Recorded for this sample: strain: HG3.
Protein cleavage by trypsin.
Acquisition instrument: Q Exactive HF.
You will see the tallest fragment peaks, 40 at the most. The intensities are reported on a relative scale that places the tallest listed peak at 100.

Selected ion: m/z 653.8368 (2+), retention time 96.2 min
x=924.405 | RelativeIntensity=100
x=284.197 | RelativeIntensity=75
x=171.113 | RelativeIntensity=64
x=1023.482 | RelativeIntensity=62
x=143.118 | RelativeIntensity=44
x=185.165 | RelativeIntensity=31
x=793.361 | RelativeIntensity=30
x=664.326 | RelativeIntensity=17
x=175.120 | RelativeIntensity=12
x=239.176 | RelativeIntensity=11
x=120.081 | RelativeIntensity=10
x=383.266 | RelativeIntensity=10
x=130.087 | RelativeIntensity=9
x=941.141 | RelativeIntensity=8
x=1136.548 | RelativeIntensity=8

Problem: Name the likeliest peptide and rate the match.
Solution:
#1 GLLVMEAMWTR [99%]

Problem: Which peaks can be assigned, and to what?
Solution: a2+ = 143.118 | b2+ = 171.113 | y1+ = 175.120 | b3+ = 284.197 | b4+ = 383.266 | y5+ = 664.326 | y6+ = 793.361 | y7+ = 924.405 | y8+ = 1023.482 | y9+ = 1136.548

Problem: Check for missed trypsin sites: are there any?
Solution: Missed sites: 0.

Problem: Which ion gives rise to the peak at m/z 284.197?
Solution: Assignment for m/z 284.197: b3+, i.e. the first 3 residues (GLL), charge 1+.